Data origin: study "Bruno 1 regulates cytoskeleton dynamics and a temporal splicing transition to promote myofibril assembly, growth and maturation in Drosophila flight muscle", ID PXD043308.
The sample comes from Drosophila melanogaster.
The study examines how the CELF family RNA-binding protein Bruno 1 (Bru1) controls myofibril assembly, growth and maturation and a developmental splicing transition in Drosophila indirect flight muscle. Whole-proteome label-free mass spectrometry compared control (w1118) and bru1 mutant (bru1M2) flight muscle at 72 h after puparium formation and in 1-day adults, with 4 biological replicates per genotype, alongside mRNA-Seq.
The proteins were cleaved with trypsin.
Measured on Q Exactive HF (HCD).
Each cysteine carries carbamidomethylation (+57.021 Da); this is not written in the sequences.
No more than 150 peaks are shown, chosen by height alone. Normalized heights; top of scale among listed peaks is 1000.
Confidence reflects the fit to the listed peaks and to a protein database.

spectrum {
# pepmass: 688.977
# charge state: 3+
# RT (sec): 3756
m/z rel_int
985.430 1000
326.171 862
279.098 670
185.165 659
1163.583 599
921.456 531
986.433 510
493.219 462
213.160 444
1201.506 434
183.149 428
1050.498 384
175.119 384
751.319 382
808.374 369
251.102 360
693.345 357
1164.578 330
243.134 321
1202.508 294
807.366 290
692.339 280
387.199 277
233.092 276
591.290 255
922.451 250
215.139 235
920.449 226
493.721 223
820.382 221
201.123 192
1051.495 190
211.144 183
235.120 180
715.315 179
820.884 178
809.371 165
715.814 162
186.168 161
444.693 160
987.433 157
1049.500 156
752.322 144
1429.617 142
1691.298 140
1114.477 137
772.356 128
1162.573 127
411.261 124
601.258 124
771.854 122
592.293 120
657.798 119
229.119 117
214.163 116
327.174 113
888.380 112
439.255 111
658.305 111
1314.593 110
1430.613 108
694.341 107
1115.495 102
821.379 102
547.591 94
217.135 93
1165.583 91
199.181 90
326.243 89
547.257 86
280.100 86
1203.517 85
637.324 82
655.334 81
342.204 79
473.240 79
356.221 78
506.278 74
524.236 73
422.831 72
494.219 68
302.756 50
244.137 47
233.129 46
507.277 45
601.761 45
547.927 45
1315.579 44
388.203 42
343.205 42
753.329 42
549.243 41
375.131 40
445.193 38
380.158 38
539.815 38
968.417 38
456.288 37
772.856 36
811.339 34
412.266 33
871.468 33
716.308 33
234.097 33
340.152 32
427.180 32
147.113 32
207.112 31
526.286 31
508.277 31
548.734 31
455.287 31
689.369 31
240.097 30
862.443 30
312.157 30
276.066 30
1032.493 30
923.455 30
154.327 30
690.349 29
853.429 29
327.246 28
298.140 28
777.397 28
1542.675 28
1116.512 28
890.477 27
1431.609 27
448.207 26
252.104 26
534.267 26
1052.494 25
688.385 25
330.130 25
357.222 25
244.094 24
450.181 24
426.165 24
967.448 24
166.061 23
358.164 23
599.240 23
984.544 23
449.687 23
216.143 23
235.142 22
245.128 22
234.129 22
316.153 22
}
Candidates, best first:
* YDFPLDISEPHCGFPDR (confidence 99%)
Mods: only the fixed ones
Calculated mass: 2063.9047 Da
Share of listed intensity explained: 47%
Bonds covered: 13 of 16
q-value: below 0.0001
Source protein: Larval serum protein 1 beta chain (Lsp1beta, P11996)
Protein's organism: Drosophila melanogaster
Labelled peaks: 175.119 y1; 251.102 a2; 252.104 a2 M+1; 279.098 b2; 280.100 b2 M+1; 298.140 int DIS-H2O; 316.153 int DIS; 326.171 int PLD; 327.174 int PLD M+1; 342.204 int LDI; 343.205 int LDI M+1; 387.199 y3; 388.203 y3 M+1; 426.165 b3; 439.255 int PLDI; 444.693 y7++; 445.193 int DISE; 473.240 int DFPL; 493.219 y8++; 493.721 y8++ M+1; 494.219 y8++ M+2; 526.286 int PLDIS; 534.267 y4; 547.257 y14+++; 547.591 y14+++ M+1; 547.927 y14+++ M+2; 548.734 y9-H2O++; 591.290 y5; 592.293 y5 M+1; 599.240 int PHCGF; 601.258 y10++; 601.761 y10++ M+1; 655.334 int PLDISE; 657.798 b11++; 658.305 b11++ M+1; 715.315 y12++; 715.814 y12++ M+1; 771.854 y13++; 772.356 y13++ M+1; 772.856 y13++ M+2; 820.382 y14++; 820.884 y14++ M+1; 821.379 y14++ M+2; 888.380 y7; 985.430 y8; 986.433 y8 M+1; 987.433 y8 M+2; 1114.477 y9; 1201.506 y10; 1202.508 y10 M+1; 1203.517 y10 M+2; 1314.593 b11; 1429.617 y12; 1430.613 y12 M+1; 1431.609 y12 M+2
Likely also present: LVLELDGETVMR, charge 2, m/z 687.87; its peaks: 213.160 b2; 326.243 b3; 455.287 b4; 506.278 y4; 692.339 y6; 807.366 y7; 920.449 y8; 1049.500 y9; 1162.573 y10